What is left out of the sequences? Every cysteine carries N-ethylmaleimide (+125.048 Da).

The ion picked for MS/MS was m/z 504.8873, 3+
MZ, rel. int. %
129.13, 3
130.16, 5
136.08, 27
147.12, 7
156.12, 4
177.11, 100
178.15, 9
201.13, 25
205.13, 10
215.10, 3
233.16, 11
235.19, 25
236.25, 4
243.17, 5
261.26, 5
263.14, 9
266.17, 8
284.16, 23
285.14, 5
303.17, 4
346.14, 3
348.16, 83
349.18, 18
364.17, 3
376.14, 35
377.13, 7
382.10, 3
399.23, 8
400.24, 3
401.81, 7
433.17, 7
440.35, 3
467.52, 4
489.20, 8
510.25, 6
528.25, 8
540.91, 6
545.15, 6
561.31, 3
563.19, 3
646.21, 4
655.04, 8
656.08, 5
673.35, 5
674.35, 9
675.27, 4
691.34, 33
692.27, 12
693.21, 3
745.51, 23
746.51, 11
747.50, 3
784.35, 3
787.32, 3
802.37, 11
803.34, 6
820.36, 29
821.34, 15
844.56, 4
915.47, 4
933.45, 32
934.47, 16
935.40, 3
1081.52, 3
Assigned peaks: y1 at 147.12 | y2 at 284.16 | y3 at 399.23 | y4 at 528.25 | y5 at 691.34 | y5²⁺ at 346.14 | y6 at 820.36 | y7 at 933.45 | y8²⁺ at 540.91 | y9²⁺ at 655.04 | b2 at 205.13 | b3 at 433.17 | y1-H2O at 129.13 | y1-NH3 at 130.16 | y2-H2O at 266.17 | y4-H2O at 510.25 | y5-H2O at 673.35 | y6-H2O at 802.37 | y7-H2O at 915.47 | a2 at 177.11 | imm. Y at 136.08 | y5 iso1 at 692.27 | y6 iso1 at 821.34 | y7 iso1 at 934.47
Shortlist:
* GFCFLEYEDHK: 99%
PTMs: only the fixed ones; Intensity explained: 51%; Bond coverage: 9 of 10; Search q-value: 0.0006; Residues whose order the peaks leave open: G1-F2

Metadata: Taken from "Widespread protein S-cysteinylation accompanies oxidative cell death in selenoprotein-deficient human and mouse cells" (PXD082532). The study covers Homo sapiens and Mus musculus. Experimental condition: extract: in-gel tryptic digest. Digestion enzyme: trypsin. Which instrument and fragmentation? Orbitrap Fusion Lumos and HCD. Low-resolution MS/MS; allow 0.5 m/z on fragment masses.